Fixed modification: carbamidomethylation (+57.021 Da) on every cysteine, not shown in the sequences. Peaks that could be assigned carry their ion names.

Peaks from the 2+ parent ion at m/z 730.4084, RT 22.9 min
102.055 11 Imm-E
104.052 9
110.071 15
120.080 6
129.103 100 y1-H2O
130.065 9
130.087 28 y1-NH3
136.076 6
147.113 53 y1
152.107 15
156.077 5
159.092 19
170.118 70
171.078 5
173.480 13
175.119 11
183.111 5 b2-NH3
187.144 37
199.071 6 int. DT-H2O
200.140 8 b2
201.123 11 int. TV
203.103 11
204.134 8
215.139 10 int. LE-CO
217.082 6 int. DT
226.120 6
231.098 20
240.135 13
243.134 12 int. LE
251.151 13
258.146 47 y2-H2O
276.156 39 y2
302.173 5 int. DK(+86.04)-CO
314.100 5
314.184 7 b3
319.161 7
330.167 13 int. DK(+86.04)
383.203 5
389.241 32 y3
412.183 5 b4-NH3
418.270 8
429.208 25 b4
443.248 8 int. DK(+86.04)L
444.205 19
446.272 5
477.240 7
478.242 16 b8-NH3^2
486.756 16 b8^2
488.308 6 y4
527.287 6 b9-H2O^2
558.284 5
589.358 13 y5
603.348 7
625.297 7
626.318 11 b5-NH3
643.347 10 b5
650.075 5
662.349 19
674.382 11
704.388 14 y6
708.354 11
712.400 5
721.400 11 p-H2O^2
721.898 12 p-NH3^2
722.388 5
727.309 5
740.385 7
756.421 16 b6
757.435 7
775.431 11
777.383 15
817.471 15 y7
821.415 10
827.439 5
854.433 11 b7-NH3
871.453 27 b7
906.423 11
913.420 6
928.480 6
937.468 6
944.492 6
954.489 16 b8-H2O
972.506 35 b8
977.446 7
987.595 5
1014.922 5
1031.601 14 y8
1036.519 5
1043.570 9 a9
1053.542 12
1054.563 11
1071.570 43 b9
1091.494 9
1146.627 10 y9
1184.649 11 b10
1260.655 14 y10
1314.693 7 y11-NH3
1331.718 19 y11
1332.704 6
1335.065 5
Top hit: KANDK(+86.04)LDTVLEK
Reliability: 0.90
Precursor mass error: +6.3 ppm; Bonds covered: 11 of 11; Protein: Microtubule-associated protein 2 (Map2, P20357); Neutral mass: 1458.802 Da; Order taken from the database: none

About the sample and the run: Taxon: Mus musculus. Proteins were subjected to digestion with trypsin. Fragmentation: HCD; instrument: Q Exactive Plus.